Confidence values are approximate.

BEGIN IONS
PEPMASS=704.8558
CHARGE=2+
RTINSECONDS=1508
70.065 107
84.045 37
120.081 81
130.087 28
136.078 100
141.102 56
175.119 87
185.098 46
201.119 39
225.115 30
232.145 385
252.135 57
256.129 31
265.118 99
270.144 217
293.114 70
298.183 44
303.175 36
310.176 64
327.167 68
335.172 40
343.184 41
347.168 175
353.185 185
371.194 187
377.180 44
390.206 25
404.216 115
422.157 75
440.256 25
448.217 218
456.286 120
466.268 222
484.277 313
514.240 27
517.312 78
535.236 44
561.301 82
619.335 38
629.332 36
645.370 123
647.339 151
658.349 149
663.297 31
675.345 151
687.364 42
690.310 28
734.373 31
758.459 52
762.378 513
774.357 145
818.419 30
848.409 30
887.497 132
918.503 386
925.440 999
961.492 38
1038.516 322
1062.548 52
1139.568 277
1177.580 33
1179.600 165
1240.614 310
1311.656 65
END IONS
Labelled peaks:
175.119,y1
232.145,y2
347.168,y3
663.297,y7
390.206,b3
918.503,b8
1062.548,b10
1177.580,b11
84.045,imm(E-H2O)
120.081,imm(F)
Top hit: EFLRISTASGDGR
Match probability: 70%
Next best: IPC[Carbamidomethyl]IYDGKESAR, probability 10%
The fragments do not clearly separate these candidates.

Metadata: The sample comes from Homo sapiens. Digestion was done with trypsin. Fragmentation type: CID.